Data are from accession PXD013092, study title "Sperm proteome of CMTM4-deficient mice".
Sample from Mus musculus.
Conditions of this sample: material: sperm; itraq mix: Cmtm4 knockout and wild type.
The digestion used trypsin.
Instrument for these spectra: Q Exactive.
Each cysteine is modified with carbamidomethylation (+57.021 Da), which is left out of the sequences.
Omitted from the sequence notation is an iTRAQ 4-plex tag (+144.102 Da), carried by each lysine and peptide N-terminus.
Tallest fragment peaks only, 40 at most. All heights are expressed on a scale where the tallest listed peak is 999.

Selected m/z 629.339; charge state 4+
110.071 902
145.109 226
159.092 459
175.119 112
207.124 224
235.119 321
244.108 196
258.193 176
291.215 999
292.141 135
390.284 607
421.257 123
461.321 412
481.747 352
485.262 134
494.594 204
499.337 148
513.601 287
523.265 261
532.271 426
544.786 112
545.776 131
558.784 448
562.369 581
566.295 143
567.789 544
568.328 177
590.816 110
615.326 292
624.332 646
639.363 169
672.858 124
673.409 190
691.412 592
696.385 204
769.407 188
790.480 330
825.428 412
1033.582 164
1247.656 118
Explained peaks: 291.215 -> y1 +K; 390.284 -> y2 +V; 461.321 -> y3 +A; 562.369 -> y4 +T; 691.412 -> y5 +E; 790.480 -> y6 +V; 1033.582 -> y8 +GW; 258.193 -> b1 +I; 421.257 -> b2 +Y; 568.328 -> b3 +F; 639.363 -> b4 +A; 696.385 -> b5 +G; 825.428 -> b6 +E; 481.747 -> b7^2 +H; 532.271 -> b8^2 +T; 567.789 -> b9^2 +A; 1247.656 -> b10 +L; 624.332 -> b10^2; 672.858 -> b11^2 +P; 494.594 -> b12^3 +H; 513.601 -> b13^3 +G; 523.265 -> b8-H2O^2; 558.784 -> b9-H2O^2; 615.326 -> b10-H2O^2; 207.124 -> int. PH-CO; 235.119 -> int. PH; 244.108 -> int. GW; 292.141 -> int. PHG; 110.071 -> imm H; 159.092 -> imm W; 145.109 -> tag ion
Possible peptides:
  IYFAGEHTALPHGWVETAVK [0.99]
Modifications: only the fixed ones | Chemical formula: C113[13C]6H176N28[15N]2O30 | Calculated mass: 2513.3311 Da | Intensity explained: 90% | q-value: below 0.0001 | Protein: L-amino-acid oxidase (Il4i1, O09046) | Position in protein: 474-493